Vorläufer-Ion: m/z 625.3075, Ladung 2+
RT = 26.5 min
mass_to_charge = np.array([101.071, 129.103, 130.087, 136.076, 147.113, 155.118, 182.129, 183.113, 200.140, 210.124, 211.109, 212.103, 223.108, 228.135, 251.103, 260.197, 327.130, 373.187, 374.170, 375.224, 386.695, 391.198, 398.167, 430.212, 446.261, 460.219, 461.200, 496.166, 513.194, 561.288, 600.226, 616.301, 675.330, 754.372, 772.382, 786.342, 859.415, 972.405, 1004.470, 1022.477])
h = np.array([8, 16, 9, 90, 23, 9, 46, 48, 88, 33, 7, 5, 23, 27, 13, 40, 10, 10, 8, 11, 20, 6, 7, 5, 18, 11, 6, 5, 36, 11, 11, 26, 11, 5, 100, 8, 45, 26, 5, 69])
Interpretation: QVYSPNDADLK
Confidence: firm, 99%
Alternative assignments: -
Formula: C54H84N14O20; Calculated monoisotopic mass: 1248.5986 Da; Matched intensity: 88%; Bonds covered: 9 of 10; Observed mass: 1248.600 Da
Peaks accounted for:
- a1, 101.071
- y1-H2O, 129.103
- y1-NH3, 130.087
- immonium Y, 136.076
- y1, 147.113
- a2, 200.140
- b2-H2O, 210.124
- b2-NH3, 211.109
- internal-PN, 212.103
- internal-YS-CO, 223.108
- b2, 228.135
- internal-YS, 251.103
- y2, 260.197
- internal-PND, 327.130
- b3-H2O, 373.187
- b3-NH3, 374.170
- y3, 375.224
- y7++, 386.695
- b3, 391.198
- internal-PNDA, 398.167
- y8++, 430.212
- y4, 446.261
- b4-H2O, 460.219
- b4-NH3, 461.200
- internal-PNDAD, 513.194
- y5, 561.288
- parent-H2O++, 616.301
- y6, 675.330
- y7-H2O, 754.372
- y7, 772.382
- b7-H2O, 786.342
- y8, 859.415
- b9-H2O, 972.405
- y9-H2O, 1004.470
- y9, 1022.477

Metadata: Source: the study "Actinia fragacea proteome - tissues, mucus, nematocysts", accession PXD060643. Species: Actinia fragacea. Conditions of this sample: extract: SDT buffer protein extract, trypsin digest. The digestion used trypsin. Fragmentation was carried out by HCD, with Q Exactive HF as the instrument.